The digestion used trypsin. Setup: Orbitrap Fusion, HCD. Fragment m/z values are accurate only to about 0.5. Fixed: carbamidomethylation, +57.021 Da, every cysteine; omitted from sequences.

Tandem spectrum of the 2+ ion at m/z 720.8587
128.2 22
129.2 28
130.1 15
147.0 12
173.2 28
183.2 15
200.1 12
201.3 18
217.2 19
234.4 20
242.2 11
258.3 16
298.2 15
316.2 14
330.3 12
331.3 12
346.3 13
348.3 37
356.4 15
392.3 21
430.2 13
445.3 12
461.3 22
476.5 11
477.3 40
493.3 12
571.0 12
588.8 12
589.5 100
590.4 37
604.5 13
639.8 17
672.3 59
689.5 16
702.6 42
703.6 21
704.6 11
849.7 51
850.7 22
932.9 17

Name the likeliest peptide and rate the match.
VTDEM[+15.9949]FLGALNSK
Est. probability: 0.99
Also possible: none

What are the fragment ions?
129.2 is y1-H2O | 173.2 is a2 | 183.2 is b2-H2O | 201.3 is b2 | 234.4 is y2 | 298.2 is b3-H2O | 348.3 is y3 | 445.3 is b4 | 461.3 is y4 | 589.5 is y6 | 590.4 is y6 iso1 | 702.6 is y7 | 703.6 is y7 iso1 | 849.7 is y8 | 850.7 is y8 iso1